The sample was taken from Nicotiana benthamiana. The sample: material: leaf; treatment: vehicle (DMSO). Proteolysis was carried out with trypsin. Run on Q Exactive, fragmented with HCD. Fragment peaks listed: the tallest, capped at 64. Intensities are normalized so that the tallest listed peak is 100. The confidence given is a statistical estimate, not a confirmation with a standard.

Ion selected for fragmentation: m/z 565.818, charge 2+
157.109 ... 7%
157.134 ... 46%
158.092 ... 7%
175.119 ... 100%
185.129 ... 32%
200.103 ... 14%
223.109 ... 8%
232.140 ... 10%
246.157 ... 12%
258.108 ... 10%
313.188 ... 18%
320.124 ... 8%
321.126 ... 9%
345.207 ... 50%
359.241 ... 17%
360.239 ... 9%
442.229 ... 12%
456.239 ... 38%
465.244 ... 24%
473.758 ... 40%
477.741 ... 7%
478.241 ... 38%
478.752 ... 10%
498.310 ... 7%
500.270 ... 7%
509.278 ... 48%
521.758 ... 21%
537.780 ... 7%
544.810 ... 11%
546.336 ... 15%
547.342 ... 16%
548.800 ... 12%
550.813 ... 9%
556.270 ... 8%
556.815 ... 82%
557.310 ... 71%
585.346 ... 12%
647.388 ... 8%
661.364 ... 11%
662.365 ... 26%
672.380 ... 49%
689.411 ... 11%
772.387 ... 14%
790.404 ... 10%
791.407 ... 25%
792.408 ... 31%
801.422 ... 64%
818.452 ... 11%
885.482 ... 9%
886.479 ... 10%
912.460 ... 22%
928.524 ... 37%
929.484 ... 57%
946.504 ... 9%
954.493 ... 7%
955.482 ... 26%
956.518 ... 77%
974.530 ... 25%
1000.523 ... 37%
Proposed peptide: LAQESSRLAR
Assignment confidence: 0.99
Calculated mass: 1129.6204 Da; Bonds covered: 7 of 9; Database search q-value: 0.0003; Order not shown by the fragments: S5-R7
Fragment ions: 175.119: y1; 556.815: prec-H2O 2+; 956.518: b9; 557.310: prec-NH3 2+; 801.422: y7-NH3; 929.484: y8-NH3; 345.207: y6 2+; 672.380: y6-NH3; 509.278: y9 2+; 157.134: a2; 473.758: y8 2+; 1000.523: y9-NH3; 928.524: a9; 185.129: b2; 465.244: y8-NH3 2+; 313.188: b3; 359.241: y3; 200.103: internal AQ; 442.229: b4; 585.346: y5-NH3; 246.157: y2; 818.452: y7; 689.411: y6; 258.108: internal QE; 886.479: b8 iso1; 946.504: y8; 885.482: b8; 158.092: y1-NH3; 500.270: y9-H2O 2+; 157.109: y1-H2O